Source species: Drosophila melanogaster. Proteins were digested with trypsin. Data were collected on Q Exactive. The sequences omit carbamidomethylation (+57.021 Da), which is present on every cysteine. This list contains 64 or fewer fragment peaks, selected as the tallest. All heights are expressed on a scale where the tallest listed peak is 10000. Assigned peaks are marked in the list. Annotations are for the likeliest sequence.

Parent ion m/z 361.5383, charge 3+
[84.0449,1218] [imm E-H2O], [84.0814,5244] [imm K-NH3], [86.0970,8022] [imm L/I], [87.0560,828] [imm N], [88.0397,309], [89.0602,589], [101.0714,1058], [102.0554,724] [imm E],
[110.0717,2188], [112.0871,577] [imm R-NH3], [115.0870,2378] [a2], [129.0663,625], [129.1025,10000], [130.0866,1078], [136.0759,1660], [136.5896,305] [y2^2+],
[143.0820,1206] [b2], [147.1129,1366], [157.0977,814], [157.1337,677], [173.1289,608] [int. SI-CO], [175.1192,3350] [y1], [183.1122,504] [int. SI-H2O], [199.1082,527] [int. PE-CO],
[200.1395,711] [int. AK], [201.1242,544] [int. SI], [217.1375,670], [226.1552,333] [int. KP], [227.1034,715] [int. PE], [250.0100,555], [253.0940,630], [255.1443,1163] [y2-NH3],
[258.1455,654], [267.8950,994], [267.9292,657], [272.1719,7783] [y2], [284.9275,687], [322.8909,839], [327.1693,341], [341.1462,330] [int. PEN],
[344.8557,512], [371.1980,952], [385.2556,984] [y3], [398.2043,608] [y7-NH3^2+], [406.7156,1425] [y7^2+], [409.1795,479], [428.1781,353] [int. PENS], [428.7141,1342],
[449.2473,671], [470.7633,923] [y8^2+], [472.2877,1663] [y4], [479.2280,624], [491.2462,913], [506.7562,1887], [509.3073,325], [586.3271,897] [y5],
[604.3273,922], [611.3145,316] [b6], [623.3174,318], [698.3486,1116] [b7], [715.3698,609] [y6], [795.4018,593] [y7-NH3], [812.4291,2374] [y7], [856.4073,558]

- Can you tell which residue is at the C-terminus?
  It is arginine (R).

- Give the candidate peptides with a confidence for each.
  AAKPENSIPR
ID confidence: very strong, 99%

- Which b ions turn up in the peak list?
  b2, b6 and b7.

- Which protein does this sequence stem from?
  Coiled-coil domain-containing protein 86 (Dmel\CG14210, Q9VWF8), residues 20 to 29.

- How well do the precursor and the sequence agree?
  m/z calculated: 361.5366. Resulting error: +4.7 ppm.

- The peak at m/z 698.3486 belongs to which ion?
  The m/z 698.3486 peak is b7, meaning the first 7 residues (AAKPENS), charge 1+.